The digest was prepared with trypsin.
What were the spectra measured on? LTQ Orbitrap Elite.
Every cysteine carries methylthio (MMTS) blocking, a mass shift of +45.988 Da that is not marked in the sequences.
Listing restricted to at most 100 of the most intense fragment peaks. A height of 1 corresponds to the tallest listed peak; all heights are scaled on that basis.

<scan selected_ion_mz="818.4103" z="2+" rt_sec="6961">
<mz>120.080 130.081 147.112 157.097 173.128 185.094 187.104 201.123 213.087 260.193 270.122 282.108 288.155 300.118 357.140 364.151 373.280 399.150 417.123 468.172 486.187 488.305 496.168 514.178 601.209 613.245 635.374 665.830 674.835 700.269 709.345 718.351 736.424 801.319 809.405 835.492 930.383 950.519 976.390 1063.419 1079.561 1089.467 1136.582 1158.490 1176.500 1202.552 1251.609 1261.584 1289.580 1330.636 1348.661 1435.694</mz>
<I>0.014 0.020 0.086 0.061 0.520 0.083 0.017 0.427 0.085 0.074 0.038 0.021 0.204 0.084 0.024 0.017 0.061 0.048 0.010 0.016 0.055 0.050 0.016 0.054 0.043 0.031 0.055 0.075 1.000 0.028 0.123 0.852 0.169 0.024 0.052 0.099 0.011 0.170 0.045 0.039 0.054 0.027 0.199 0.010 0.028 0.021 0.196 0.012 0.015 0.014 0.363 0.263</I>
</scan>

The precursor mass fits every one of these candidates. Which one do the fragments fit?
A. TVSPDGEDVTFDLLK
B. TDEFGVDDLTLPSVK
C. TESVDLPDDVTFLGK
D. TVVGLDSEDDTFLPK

A fits best.

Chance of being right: 99%
Fragment assignments: 147.11 y1 +K; 260.19 y2 +L; 373.28 y3 +L; 488.31 y4 +D; 635.37 y5 +F; 736.42 y6 +T; 835.49 y7 +V; 950.52 y8 +D; 1079.56 y9 +E; 1136.58 y10 +G; 1251.61 y11 +D; 1348.66 y12 +P; 674.84 y12 2+; 1435.69 y13 +S; 718.35 y13 2+; 201.12 b2 +TV; 288.16 b3 +S; 801.32 b8; 665.83 y12-H2O 2+; 709.35 y13-H2O 2+; 173.13 a2; 809.41 precursor-H2O 2+; 213.09 internal-PD; 282.11 internal-SPD-H2O; 300.12 internal-SPD; 357.14 internal-SPDG; 364.15 internal-TFD; 399.15 internal-PDGE; 417.12 internal-DGED; 514.18 internal-PDGED; 613.25 internal-PDGEDV; 120.08 immonium F